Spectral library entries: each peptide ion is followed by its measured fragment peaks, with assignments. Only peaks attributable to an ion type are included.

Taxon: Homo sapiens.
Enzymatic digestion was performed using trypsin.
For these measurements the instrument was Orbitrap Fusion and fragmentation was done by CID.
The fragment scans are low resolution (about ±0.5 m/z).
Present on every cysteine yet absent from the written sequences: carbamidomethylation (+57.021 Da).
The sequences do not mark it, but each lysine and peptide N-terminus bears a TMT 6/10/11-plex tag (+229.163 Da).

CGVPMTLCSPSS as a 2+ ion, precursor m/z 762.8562
[290.18, 14.3%] [y3]  [377.16, 16.5%] [y4]  [537.20, 17.1%] [y5]  [546.33, 82.2%] [b3]  [547.40, 7.6%] [b3 isotope]
[650.24, 10.6%] [y6]  [753.83, 100.0%] [prec-H2O++]  [774.43, 19.7%] [b5]  [875.36, 14.8%] [b6]  [979.21, 72.1%] [y9]
[980.37, 12.1%] [y9 isotope]  [988.27, 34.3%] [b7]  [989.27, 9.2%] [b7 isotope]  [1148.28, 26.1%] [b8]  [1149.26, 8.4%] [b8 isotope]
[1235.30, 35.0%] [b9]  [1236.35, 11.2%] [b9 isotope]
Reliability: confident

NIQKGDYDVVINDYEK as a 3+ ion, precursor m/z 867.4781
[505.38, 3.9%] [y2]  [557.34, 2.5%] [a3]  [558.14, 50.0%] [b6++]  [668.48, 17.6%] [y3]  [669.48, 5.8%] [y3 isotope]
[697.21, 100.0%] [b8++]  [746.86, 50.3%] [b9++]  [783.31, 7.5%] [y4]  [784.40, 2.9%] [y4 isotope]  [796.22, 55.2%] [b10++]
[852.77, 18.5%] [b11++]  [880.29, 2.8%] [y5-NH3]  [897.29, 20.4%] [y5]  [909.80, 12.9%] [b12++]  [967.45, 31.4%] [b13++]
[1008.75, 3.6%] [y13++]  [1010.29, 17.1%] [y6]  [1011.31, 10.7%] [y6 isotope]  [1109.33, 7.0%] [y7]  [1113.49, 12.4%] [b15++]
[1208.43, 10.7%] [y8]  [1209.41, 8.2%] [y8 isotope]  [1486.79, 6.4%] [y10]  [1487.79, 7.5%] [y10 isotope]
Reliability: confident